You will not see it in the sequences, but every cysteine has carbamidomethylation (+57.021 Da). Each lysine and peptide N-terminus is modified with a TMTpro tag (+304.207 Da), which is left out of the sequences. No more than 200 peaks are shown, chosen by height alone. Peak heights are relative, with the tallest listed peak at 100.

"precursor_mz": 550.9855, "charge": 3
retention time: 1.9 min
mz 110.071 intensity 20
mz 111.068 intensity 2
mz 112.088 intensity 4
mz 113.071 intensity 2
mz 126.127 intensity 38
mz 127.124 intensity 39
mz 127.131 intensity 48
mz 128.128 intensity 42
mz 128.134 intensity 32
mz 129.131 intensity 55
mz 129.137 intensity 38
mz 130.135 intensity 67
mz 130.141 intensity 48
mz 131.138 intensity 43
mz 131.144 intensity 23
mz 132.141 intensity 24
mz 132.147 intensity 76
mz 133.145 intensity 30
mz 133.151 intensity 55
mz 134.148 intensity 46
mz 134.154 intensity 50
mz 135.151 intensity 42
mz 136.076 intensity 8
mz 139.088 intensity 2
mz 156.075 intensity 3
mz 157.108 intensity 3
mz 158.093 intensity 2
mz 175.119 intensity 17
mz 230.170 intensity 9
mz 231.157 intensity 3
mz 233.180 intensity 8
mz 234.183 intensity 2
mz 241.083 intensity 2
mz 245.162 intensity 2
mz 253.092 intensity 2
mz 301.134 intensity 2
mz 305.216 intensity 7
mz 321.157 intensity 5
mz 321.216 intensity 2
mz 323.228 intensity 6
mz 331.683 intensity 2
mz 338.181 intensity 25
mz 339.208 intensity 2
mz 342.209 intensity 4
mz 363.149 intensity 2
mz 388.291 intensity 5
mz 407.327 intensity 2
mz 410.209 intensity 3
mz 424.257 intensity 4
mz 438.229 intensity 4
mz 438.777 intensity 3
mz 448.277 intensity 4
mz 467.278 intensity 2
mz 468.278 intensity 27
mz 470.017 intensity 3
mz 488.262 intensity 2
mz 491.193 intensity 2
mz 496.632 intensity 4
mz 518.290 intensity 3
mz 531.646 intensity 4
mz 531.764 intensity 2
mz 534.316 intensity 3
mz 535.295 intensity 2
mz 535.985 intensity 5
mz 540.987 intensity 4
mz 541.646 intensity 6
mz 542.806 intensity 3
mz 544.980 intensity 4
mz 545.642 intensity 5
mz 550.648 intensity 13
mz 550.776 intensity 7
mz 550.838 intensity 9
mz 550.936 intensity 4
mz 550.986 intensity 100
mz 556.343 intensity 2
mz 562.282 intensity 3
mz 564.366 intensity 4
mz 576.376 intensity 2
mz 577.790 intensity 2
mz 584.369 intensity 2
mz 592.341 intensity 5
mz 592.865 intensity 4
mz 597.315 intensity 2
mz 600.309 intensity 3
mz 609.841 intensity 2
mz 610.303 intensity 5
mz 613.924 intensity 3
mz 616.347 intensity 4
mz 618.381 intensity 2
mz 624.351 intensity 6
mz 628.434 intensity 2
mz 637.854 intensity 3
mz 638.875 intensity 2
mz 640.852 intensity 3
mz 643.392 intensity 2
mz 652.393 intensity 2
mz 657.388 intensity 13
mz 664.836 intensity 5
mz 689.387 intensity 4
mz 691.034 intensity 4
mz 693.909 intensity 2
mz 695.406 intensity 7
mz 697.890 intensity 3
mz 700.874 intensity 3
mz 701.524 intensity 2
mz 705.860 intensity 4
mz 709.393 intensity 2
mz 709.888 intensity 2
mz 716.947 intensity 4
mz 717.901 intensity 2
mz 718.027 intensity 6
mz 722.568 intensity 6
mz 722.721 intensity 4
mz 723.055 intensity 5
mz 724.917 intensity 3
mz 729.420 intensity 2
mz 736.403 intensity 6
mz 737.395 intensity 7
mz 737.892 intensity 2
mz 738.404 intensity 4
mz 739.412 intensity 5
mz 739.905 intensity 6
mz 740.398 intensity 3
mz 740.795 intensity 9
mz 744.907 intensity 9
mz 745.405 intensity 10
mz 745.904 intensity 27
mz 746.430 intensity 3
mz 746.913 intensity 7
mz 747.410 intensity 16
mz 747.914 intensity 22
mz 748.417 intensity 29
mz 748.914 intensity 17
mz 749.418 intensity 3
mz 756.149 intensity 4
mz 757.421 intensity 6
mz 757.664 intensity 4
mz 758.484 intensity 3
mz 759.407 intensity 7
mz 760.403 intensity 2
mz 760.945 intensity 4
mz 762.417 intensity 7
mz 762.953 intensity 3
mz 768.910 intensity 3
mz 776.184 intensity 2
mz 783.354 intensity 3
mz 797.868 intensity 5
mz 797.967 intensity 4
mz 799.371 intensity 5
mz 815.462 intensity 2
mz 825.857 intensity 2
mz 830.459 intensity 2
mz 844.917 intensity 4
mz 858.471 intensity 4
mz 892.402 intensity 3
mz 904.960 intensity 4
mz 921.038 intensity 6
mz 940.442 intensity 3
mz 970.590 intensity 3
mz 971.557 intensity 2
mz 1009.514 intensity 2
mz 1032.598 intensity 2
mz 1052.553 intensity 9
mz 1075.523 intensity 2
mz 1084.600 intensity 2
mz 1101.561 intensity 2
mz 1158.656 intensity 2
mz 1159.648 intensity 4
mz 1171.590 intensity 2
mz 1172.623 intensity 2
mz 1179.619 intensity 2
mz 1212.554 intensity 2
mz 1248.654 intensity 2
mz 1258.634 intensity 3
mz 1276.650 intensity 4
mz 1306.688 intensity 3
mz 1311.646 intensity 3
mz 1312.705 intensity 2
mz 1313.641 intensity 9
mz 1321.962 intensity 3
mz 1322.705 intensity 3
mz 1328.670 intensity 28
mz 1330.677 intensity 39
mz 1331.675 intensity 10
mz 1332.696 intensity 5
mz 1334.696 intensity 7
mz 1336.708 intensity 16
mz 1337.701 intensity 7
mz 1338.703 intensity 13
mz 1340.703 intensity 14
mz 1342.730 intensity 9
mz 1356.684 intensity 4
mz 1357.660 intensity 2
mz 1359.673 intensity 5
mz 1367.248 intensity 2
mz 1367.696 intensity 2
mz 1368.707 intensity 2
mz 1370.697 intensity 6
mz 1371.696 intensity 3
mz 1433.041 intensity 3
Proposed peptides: {"YVQKGEYR": "99%"}
Monoisotopic mass: 1649.9386 Da
Precursor error: -2.4 ppm
Explained intensity: 56%
Backbone bonds with an ion: 6 of 7
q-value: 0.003
Protein match: CD44 antigen (CD44, P16070)
Measured neutral mass: 1649.935 Da
Residues whose order the peaks leave open: K4-G5
Explained peaks:
mz,ion
175.119,y1
338.181,y2
1084.600,y6
542.806,y6 2+
592.341,y7 2+
468.278,b1
695.406,b3
592.865,b5 2+
657.388,b6 2+
157.108,y1-H2O
158.093,y1-NH3
321.157,y2-NH3
544.980,prec-H2O 3+
550.986,prec 3+
112.088,immonium R-NH3
136.076,immonium Y
305.216,intact tag
126.127,reporter ion
127.124,reporter ion
127.131,reporter ion
128.128,reporter ion
128.134,reporter ion
129.131,reporter ion
129.137,reporter ion
130.135,reporter ion
130.141,reporter ion
131.138,reporter ion
131.144,reporter ion
132.141,reporter ion
132.147,reporter ion
133.145,reporter ion
133.151,reporter ion
134.148,reporter ion
134.154,reporter ion
135.151,reporter ion

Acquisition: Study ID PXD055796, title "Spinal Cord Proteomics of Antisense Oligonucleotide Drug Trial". The analysed material came from Homo sapiens. Conditions of this sample: run type: fraction series; material: spinal cord tissue; extract: high-pH reversed-phase peptide fraction; fraction: 06. Enzymatic digestion was performed using trypsin. Which instrument and fragmentation? Orbitrap Astral and HCD.